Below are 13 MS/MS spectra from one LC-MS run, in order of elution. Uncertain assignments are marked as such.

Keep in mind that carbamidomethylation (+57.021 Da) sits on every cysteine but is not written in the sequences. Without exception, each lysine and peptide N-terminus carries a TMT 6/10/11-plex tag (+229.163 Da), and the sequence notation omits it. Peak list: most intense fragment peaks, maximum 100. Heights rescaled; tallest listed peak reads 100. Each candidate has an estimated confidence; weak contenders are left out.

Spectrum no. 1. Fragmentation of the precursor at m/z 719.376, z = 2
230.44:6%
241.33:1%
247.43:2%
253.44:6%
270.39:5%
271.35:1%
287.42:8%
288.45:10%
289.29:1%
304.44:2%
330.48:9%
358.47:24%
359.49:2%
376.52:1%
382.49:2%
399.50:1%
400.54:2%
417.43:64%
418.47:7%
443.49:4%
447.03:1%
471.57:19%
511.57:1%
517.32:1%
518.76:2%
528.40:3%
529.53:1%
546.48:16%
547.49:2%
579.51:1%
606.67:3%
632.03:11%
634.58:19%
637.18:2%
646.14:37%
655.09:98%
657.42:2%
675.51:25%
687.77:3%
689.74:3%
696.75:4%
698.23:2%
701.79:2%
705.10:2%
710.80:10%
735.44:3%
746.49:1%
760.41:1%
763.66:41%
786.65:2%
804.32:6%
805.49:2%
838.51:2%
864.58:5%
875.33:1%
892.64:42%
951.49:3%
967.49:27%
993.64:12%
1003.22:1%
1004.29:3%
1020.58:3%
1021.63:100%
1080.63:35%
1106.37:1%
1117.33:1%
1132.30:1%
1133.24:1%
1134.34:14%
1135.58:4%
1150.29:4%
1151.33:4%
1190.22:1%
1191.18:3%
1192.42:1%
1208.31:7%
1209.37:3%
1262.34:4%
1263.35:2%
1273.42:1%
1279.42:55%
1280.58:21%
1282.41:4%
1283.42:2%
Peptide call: QLYEEEIRE
Estimated confidence: 0.99
Next best: none
Molecular formula: C60[13C]4H101N14[15N]O22 | Residues the ladder does not order: none
What each peak is: {"y2": 304.44, "y3": 417.43, "y4": 546.48, "y5": 675.51, "y7": 967.49, "y8": 1080.63, "b1": 358.47, "b2": 471.57, "b3": 634.58, "b4": 763.66, "b5": 892.64, "b6": 1021.63, "b8(2+)": 646.14, "y2-17": 287.42, "y4-18": 528.40, "y5-18": 657.42, "y6-18": 786.65, "a1": 330.48, "a2": 443.49, "a3": 606.67, "a5": 864.58, "a6": 993.64, "prec-18(2+)": 710.80, "b1 13C": 359.49, "y3 13C": 418.47, "y4-18 13C": 529.53, "y4 13C": 547.49}

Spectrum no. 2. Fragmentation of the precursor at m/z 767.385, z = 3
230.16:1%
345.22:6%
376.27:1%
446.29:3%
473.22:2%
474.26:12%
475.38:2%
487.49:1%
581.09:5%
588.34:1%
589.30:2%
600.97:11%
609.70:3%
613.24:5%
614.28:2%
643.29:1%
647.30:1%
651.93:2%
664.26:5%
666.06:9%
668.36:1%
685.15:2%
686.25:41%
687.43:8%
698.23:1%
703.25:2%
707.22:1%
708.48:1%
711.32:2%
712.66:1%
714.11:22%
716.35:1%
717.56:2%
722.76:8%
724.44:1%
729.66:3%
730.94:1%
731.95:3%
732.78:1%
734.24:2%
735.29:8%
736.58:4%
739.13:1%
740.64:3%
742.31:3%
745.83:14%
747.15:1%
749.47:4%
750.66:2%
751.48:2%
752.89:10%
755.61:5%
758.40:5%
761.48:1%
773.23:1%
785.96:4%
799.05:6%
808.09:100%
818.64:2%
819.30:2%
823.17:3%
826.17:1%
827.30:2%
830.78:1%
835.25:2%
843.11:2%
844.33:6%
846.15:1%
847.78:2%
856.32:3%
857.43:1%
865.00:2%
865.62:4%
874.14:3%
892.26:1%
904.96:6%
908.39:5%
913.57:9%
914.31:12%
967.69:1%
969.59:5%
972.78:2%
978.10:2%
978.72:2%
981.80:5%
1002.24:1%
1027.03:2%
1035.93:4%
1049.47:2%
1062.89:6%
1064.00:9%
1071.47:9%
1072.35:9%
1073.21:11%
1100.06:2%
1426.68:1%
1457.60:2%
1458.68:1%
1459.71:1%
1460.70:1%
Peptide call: DEPN(+0.98)STPEKTEQFYR
Estimated confidence: 0.99
Next best: none
Molecular formula: C95[13C]8H156N22[15N]2O35 | Residues the ladder does not order: S5-T6, P7-E8, F13-Y14
What each peak is: {"y4": 613.24, "y5": 742.31, "y7(2+)": 600.97, "y9(2+)": 714.11, "y11(2+)": 808.09, "y12(2+)": 865.62, "y13(2+)": 914.31, "b1": 345.22, "b2": 474.26, "b4": 686.25, "b9(2+)": 729.66, "b12(2+)": 908.39, "b14(2+)": 1064.00, "y11-18(2+)": 799.05, "y14-18(2+)": 969.59, "a2": 446.29, "b2 13C": 475.38, "y4 13C": 614.28, "b4 13C": 687.43}

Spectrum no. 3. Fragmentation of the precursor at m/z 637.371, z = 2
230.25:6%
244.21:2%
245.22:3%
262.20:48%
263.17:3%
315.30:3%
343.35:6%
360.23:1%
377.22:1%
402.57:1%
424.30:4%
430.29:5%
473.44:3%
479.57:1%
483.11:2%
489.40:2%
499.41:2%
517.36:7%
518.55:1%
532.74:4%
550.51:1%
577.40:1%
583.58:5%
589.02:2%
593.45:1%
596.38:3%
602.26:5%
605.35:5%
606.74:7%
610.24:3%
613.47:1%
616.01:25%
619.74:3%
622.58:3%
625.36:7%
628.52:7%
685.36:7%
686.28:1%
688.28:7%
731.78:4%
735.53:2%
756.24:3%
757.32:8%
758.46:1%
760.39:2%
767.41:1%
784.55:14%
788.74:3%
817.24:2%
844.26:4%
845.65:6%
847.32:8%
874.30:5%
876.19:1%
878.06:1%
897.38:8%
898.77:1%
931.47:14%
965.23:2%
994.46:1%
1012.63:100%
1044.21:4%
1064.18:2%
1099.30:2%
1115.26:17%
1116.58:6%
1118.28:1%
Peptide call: LSSPAVIN(+0.98)SR
Estimated confidence: 0.99
Next best: none
Molecular formula: C52[13C]4H97N14[15N]O18 | Residues the ladder does not order: P4-A5, S9-R10
What each peak is: {"y2": 262.20, "y3": 377.22, "y9": 931.47, "b1": 343.35, "b2": 430.29, "b3": 517.36, "b5": 685.36, "b6": 784.55, "b8": 1012.63, "y2-17": 245.22, "b4-18": 596.38, "a1": 315.30, "a3": 489.40, "prec-18(2+)": 628.52, "b3 13C": 518.55, "b5 13C": 686.28}

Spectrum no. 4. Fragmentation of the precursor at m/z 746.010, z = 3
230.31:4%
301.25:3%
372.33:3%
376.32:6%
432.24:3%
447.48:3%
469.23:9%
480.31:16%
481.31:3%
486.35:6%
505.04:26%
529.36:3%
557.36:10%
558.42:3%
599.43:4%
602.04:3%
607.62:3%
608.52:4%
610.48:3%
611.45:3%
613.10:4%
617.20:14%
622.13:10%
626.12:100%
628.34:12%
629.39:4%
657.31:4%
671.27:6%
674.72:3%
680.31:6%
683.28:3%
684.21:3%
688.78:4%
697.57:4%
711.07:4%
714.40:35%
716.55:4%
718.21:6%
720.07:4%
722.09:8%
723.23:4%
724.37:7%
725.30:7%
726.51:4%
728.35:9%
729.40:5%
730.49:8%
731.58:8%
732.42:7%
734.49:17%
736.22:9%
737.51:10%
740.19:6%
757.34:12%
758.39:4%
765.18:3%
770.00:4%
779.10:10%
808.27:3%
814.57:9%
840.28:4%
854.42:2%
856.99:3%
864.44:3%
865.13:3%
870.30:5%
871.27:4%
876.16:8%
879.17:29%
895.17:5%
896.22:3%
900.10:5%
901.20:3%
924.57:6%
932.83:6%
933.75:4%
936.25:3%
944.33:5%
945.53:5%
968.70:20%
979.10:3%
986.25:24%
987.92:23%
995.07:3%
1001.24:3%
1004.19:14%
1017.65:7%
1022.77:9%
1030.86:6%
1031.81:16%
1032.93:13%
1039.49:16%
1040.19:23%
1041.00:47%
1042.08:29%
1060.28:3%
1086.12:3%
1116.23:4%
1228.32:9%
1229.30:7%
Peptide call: not identified

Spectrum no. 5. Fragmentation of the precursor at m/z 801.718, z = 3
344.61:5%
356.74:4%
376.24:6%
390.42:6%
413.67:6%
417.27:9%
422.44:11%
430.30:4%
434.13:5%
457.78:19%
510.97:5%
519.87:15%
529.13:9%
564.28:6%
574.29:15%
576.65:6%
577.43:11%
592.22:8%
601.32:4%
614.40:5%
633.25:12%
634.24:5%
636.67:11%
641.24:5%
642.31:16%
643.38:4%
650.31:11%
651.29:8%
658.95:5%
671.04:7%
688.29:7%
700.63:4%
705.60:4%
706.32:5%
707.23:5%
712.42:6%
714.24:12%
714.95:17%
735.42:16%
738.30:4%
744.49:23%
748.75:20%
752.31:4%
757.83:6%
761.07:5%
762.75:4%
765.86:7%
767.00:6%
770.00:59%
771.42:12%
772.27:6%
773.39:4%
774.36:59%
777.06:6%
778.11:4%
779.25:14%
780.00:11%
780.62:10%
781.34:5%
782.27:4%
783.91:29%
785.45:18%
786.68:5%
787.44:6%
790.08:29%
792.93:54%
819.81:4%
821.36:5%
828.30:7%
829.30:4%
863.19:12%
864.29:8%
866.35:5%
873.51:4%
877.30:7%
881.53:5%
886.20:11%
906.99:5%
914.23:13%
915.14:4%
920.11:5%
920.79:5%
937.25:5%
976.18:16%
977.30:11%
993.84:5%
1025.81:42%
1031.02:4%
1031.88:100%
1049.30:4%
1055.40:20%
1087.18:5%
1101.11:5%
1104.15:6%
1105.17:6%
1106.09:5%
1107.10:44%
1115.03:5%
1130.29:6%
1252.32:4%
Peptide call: ANNLHSGDNFQLN(+0.98)DSEIER
Estimated confidence: 0.95
Next best: none
Molecular formula: C97[13C]4H156N29[15N]O38 | Residues the ladder does not order: A1-L4, G7-D8, N9-F10, N13-D14, S15-E16, I17-R19
What each peak is: {"y3": 417.27, "y5": 633.25, "y7": 863.19, "y8": 976.18, "b4": 642.31, "b5": 779.25, "b6": 866.35, "b8(2+)": 519.87, "b10(2+)": 650.31, "b11(2+)": 714.24, "b14(2+)": 886.20, "b3 or y4-17": 529.13, "y5 13C": 634.24, "b4 13C": 643.38, "y7 13C": 864.29, "y8 13C": 977.30}

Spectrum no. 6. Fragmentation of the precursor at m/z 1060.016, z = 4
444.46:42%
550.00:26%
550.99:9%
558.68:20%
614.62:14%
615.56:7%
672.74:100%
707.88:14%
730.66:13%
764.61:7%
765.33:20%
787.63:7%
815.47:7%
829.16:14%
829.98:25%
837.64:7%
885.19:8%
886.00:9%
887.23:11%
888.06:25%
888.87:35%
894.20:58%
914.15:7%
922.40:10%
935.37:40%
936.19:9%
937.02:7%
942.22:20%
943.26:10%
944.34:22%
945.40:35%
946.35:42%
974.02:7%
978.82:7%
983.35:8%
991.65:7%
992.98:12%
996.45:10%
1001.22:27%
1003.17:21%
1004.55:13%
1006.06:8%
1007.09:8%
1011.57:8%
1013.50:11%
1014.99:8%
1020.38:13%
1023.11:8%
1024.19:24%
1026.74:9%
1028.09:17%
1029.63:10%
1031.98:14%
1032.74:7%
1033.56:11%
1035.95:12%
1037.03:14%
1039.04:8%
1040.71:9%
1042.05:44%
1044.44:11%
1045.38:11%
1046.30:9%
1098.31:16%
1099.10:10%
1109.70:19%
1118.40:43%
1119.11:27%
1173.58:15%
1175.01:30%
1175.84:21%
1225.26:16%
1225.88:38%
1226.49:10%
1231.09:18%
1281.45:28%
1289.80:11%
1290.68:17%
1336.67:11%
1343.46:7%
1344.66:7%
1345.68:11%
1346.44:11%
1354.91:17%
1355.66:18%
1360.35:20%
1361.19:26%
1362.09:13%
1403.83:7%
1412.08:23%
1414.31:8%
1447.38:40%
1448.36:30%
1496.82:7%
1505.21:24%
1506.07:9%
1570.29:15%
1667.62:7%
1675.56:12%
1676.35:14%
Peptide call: NKADNNIDANEETLETDDTTICSDRPPENEK picked at isotope +1
Estimated confidence: 0.25
Next best: NKADNNIDAN(+0.98)EETLETDDTTICSDRPPENEK [0.15]; NKADNNIDANEETLETDDTTICSDRPPEN(+0.98)EK [0.10]; NKADN(+0.98)NIDANEETLETDDTTICSDRPPENEK [0.05]; something unlisted [0.45]
What each peak is, taking the likeliest candidate: {"y11(2+)": 787.63, "y14(2+)": 946.35, "y17(2+)": 1118.40, "y18(2+)": 1175.01, "y19(2+)": 1225.88, "y21(2+)": 1354.91, "y22(2+)": 1412.08, "y23(2+)": 1447.38, "y27(2+)": 1675.56, "b4(2+)": 444.46, "b8(2+)": 672.74, "b9(2+)": 707.88, "b12(2+)": 894.20, "b14(2+)": 1001.22, "b17(2+)": 1173.58, "b18(2+)": 1231.09}

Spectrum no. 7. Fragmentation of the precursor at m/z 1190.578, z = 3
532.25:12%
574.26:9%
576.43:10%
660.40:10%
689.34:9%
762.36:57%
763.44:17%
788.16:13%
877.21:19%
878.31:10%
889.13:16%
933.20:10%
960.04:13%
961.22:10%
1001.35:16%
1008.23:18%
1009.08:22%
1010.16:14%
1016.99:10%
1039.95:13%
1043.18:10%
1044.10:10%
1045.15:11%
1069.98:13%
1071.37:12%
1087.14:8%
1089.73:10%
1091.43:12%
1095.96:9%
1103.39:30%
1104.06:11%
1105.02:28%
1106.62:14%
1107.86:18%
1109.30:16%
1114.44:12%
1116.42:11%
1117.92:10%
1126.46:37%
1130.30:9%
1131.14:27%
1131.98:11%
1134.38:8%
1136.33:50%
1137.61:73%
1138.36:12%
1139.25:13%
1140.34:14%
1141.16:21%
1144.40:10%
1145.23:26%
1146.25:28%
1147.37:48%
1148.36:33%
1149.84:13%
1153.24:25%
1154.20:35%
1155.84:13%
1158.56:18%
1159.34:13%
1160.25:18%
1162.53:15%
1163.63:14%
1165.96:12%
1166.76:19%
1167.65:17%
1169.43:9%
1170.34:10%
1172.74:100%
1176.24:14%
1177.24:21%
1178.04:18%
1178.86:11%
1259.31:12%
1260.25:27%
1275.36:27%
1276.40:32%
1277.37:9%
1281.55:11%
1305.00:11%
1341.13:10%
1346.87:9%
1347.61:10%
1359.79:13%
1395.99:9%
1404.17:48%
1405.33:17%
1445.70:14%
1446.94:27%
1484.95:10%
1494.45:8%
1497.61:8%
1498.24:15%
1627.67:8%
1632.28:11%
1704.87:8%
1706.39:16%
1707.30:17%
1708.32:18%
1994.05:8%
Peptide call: STNQQTATDVSTSSNIEESVN(+0.98)HMDGESLK picked at isotope +1
Estimated confidence: 0.80
Next best: something unlisted [0.20]
What each peak is: {"y5": 762.36, "y6": 877.21, "y7": 1008.23, "y8": 1145.23, "y9": 1260.25, "y18(2+)": 1104.06, "y19(2+)": 1147.37, "y22(2+)": 1305.00, "b3": 532.25, "b5": 788.16, "b6": 889.13, "b9": 1176.24, "b10": 1275.36, "b24(2+)": 1404.17, "y5 13C": 763.44, "y6 13C": 878.31}

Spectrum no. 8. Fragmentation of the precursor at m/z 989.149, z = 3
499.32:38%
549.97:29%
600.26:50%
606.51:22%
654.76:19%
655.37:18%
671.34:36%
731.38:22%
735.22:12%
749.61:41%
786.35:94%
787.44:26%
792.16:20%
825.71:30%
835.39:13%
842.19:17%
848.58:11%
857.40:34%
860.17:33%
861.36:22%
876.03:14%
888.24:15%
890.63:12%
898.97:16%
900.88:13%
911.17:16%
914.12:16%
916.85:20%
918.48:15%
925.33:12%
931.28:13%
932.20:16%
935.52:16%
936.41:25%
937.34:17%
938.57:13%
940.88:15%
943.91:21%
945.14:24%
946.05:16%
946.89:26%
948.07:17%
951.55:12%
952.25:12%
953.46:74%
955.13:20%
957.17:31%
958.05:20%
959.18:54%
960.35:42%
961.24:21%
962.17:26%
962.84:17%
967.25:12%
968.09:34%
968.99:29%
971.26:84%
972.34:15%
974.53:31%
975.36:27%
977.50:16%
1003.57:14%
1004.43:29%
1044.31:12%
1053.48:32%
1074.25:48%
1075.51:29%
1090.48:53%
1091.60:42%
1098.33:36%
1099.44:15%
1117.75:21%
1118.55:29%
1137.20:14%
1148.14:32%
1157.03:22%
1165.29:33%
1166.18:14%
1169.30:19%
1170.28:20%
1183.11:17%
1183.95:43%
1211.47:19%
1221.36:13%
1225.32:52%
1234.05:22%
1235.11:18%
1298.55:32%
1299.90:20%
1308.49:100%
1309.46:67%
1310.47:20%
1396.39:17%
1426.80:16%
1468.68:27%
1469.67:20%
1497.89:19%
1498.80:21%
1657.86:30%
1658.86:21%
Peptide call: LQEAN(+0.98)AQLAEQACPHDVEMTPVQR
Estimated confidence: 0.98
Next best: none
Molecular formula: C121[13C]4H202N35[15N]O43S2 | Residues the ladder does not order: L1-A4, Q7-A9, Q11-A12, D16-V17, M19-T20, P21-Q23
What each peak is: {"y4": 499.32, "y6": 731.38, "y7": 860.17, "y9": 1074.25, "y10": 1211.47, "y11": 1308.49, "y11(2+)": 654.76, "y12": 1468.68, "y12(2+)": 735.22, "y15(2+)": 898.97, "y19(2+)": 1090.48, "y20(2+)": 1148.14, "b4": 671.34, "b5": 786.35, "b6": 857.40, "b10": 1298.55, "b12(2+)": 749.61, "b15(2+)": 946.89, "b17(2+)": 1053.48, "b20(2+)": 1234.05, "b23(2+)": 1396.39, "y5 or b3": 600.26, "y21(2+) or b19(2+)": 1183.95, "b5 13C": 787.44, "y7 13C": 861.36, "y11 13C": 1309.46, "y12 13C": 1469.67}

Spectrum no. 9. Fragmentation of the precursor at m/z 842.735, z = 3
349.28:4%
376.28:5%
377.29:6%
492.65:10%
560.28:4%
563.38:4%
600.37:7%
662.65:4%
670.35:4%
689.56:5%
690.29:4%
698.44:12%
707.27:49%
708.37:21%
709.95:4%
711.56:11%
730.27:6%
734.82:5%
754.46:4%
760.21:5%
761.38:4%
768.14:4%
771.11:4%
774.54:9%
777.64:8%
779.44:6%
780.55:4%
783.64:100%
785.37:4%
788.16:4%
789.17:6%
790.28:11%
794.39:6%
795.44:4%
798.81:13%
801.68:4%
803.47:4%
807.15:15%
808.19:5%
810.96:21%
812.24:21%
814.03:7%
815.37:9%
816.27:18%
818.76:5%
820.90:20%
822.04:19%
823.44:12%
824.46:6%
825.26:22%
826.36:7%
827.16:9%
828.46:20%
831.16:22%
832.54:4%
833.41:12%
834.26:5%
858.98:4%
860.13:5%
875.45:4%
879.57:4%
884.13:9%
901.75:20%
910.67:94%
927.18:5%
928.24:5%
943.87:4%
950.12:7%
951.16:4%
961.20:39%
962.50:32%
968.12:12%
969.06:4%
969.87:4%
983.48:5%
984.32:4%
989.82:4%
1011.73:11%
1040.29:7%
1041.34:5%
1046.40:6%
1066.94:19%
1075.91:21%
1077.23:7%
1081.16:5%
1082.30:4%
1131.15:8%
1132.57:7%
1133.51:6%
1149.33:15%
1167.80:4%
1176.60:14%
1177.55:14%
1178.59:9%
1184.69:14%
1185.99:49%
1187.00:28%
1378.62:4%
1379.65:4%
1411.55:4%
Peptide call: FQSDSSSYPTVDSNSLLGQSR and a sodium ion in place of a proton (+21.982 Da), position not fixed by the fragments
Estimated confidence: 0.90
Next best: none
What each peak is: {"y5": 560.28, "y9": 961.20, "y13(2+)": 698.44, "y15(2+)": 823.44, "y17(2+)": 910.67, "y18(2+)": 968.12, "y19(2+)": 1011.73, "y20(2+)": 1075.91, "b1": 377.29, "b4": 707.27, "b5": 794.39, "b12(2+)": 783.64, "b13(2+)": 827.16, "b14(2+)": 884.13, "b20(2+)": 1176.60, "b12-18(2+)": 774.54, "a1": 349.28, "b4 13C": 708.37}

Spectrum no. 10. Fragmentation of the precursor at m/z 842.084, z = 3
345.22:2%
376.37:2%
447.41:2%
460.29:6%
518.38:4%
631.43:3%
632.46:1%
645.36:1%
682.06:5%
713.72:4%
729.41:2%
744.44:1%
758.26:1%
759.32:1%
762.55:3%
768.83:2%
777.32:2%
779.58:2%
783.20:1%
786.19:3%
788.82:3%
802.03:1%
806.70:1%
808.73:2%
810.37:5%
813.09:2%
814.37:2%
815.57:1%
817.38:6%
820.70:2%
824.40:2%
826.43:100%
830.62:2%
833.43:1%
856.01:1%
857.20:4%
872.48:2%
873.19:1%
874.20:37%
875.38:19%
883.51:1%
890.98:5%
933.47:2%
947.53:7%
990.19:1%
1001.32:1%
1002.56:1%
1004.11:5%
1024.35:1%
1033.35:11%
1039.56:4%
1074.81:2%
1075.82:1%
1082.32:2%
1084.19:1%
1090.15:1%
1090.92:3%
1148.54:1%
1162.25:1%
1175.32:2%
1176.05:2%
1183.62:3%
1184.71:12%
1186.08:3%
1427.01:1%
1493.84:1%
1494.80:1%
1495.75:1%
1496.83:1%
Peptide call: DDANNDPQWSEEQLIAAK + a sodium ion in place of a proton (+21.982 Da) (site open)
Estimated confidence: 0.90
Next best: none
What each peak is: {"y1": 376.37, "y2": 447.41, "y3": 518.38, "y4": 631.43, "y10(2+)": 713.72, "y11(2+)": 777.32, "y12(2+)": 826.43, "y16(2+)": 1033.35, "b2": 460.29, "b6": 874.20, "b11(2+)": 762.55, "b13(2+)": 890.98, "b14(2+)": 947.53, "b15(2+)": 1004.11, "b16(2+)": 1039.56, "y4 13C": 632.46, "b6 13C": 875.38}

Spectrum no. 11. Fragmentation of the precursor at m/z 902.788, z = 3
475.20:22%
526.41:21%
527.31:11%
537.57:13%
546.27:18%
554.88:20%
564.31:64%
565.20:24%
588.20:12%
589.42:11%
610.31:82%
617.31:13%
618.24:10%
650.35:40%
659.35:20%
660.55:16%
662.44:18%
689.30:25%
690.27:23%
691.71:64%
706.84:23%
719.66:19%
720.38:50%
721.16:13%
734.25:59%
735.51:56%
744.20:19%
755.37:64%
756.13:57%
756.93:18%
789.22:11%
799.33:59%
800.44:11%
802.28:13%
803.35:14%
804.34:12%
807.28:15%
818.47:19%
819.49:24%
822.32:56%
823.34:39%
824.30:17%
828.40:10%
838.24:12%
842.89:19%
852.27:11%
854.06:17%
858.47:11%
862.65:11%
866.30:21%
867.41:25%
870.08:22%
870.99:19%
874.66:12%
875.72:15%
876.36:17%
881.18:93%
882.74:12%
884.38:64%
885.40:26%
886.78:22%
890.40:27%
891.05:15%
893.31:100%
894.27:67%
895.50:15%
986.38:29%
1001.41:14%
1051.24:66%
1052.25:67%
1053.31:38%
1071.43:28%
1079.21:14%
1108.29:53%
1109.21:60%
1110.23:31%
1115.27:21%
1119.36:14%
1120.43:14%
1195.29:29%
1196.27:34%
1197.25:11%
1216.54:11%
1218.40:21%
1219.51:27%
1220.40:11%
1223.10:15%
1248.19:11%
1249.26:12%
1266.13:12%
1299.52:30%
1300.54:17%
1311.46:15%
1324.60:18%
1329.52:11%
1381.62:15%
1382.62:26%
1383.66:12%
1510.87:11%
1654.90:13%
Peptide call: STGALYAPEVYGASGPGYGISQSSR picked at isotope +2
Estimated confidence: 0.99
Next best: none
Molecular formula: C116[13C]4H183N30[15N]O40 | Residues the ladder does not order: S1-G3, P8-E9, G17-Y18, G19-I20, S21-R25
What each peak is: {"y5": 564.31, "y7": 734.25, "y10": 1051.24, "y11": 1108.29, "y12": 1195.29, "y14(2+)": 662.44, "y22(2+)": 1115.27, "b3": 475.20, "b4": 546.27, "b5": 659.35, "b6": 822.32, "b7": 893.31, "b9": 1119.36, "b10": 1218.40, "b11": 1381.62, "b12(2+)": 719.66, "b13(2+)": 755.37, "b14(2+)": 799.33, "b16(2+)": 875.72, "y5 13C": 565.20, "b7 13C": 894.27}

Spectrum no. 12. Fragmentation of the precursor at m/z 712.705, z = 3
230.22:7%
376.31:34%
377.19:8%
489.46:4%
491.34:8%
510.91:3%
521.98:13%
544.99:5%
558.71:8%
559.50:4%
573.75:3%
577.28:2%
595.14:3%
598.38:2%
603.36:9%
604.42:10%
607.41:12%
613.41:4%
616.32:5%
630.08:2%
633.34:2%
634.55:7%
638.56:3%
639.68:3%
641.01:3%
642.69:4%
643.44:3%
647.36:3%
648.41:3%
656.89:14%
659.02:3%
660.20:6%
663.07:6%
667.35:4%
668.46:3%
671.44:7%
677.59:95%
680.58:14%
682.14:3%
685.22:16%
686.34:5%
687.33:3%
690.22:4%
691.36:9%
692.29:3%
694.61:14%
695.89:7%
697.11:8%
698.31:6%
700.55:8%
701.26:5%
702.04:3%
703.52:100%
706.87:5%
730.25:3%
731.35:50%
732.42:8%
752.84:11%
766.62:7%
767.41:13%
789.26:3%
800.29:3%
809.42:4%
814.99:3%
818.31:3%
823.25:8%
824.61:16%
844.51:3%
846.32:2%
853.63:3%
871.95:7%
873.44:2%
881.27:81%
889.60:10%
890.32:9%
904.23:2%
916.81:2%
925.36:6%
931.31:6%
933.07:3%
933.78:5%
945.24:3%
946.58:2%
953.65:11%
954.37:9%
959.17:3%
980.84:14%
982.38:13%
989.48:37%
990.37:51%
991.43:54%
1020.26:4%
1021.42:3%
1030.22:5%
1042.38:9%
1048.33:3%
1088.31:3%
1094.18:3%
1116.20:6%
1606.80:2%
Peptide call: no reliable match

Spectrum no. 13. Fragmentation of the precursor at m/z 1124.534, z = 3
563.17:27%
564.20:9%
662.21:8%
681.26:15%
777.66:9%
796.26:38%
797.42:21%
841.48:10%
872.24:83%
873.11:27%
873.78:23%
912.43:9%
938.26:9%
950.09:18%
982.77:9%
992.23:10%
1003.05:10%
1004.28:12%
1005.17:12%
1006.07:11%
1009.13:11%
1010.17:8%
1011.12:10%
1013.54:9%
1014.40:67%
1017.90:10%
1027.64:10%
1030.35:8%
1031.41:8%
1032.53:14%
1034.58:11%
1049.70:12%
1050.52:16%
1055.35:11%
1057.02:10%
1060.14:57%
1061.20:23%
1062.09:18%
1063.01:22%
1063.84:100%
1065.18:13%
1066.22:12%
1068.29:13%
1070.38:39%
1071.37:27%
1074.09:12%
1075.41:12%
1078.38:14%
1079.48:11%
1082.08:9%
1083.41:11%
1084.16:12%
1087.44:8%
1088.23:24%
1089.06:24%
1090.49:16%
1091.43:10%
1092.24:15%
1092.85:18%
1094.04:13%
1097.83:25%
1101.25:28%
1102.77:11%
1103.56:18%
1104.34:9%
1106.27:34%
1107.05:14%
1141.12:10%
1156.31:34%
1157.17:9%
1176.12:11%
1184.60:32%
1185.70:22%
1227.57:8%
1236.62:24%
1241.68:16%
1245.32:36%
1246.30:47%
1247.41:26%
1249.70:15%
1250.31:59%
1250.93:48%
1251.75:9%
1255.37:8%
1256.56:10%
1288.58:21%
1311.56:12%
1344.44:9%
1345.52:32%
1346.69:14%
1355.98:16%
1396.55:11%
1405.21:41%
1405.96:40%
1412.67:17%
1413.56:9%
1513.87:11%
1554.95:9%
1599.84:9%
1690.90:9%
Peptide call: SQHVN(+0.98)GGVMNGLEQSEEVGQGMPLVSEGDR picked at isotope +1
Estimated confidence: 0.20
Next best: SQHVNGGVMN(+0.98)GLEQSEEVGQGMPLVSEGDR picked at isotope +1 [0.20]; something unlisted [0.60]
What each peak is, taking the likeliest candidate: {"y5": 563.17, "y6": 662.21, "y8": 872.24, "y10": 1060.14, "y12": 1245.32, "y13": 1344.44, "y19(2+)": 1030.35, "y26(2+)": 1345.52, "b4": 681.26, "b5": 796.26, "b11": 1311.56, "b14(2+)": 841.48, "b17(2+)": 1014.40, "b18(2+)": 1063.84, "b20(2+)": 1156.31, "b21(2+)": 1184.60, "b22(2+)": 1250.31, "y5 13C": 564.20, "b5 13C": 797.42, "y8 13C": 873.11, "y10 13C": 1061.20}

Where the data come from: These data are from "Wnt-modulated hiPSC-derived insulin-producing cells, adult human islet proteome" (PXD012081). The sample was taken from Homo sapiens. Proteins were cut into peptides with trypsin. Run on Orbitrap Fusion, fragmented with CID. Low-resolution MS/MS; allow 0.5 m/z on fragment masses.